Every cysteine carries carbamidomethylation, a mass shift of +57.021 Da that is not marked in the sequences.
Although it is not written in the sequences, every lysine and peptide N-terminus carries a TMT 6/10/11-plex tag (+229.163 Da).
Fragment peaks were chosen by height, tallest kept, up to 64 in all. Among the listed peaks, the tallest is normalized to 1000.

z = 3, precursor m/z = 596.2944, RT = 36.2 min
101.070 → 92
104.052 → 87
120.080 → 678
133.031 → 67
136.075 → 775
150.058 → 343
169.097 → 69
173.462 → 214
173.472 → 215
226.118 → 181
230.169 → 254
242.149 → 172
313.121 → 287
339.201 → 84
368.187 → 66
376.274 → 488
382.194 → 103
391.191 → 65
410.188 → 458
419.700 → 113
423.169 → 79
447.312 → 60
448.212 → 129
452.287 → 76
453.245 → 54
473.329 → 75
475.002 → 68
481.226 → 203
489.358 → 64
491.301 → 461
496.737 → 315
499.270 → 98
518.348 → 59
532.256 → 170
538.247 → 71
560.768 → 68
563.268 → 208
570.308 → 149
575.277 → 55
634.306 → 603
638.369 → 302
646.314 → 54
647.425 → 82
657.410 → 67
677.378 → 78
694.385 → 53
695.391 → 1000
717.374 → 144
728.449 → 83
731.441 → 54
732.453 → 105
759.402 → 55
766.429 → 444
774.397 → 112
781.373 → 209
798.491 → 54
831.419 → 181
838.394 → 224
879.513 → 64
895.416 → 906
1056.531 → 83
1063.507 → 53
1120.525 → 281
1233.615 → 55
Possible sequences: {"M(ox)ADAFGGPAGLLQYM": "99%"}
Explained intensity: 51%
From protein: Band 7 domain-containing protein (CTHT_0019930, G0S372)
Organism: Chaetomium thermophilum
Residues whose order the peaks leave open: M1-D3, P8-A9, L12-Q13
Peak annotations:
mz,ion
101.07,imm. Q
104.05,imm. M
120.08,imm. F
136.08,imm. Y
150.06,y1
226.12,int(GPA)
230.17,intact tag
242.15,int(AGL)
313.12,y2
339.20,int(PAGL)
423.17,y3-H2O
452.29,int(PAGLL)
499.27,b3-CH4SO
563.27,b3
570.31,b4-CH4SO
634.31,b4
717.37,b5-CH4SO
774.40,b6-CH4SO
781.37,b5
831.42,b7-CH4SO
838.39,b6
895.42,b7
1056.53,b10-CH4SO
1063.51,b9
1120.53,b10
1233.62,b11

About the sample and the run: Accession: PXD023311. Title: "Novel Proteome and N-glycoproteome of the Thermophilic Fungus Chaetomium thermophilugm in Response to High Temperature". Organism: Thermochaetoides thermophila. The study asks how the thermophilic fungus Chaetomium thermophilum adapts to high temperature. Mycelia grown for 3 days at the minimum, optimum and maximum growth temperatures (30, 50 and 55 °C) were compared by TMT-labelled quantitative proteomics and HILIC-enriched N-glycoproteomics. Sample conditions: strain: CGMCC 3.17990; material: mycelium; medium: CCM medium; time: 3 days growth; temperature: 30, 50 and 55 °C mixed in one TMT set; fraction: 8. The protein sample was treated with trypsin for digestion. For these measurements the instrument was Q Exactive Plus and fragmentation was done by HCD.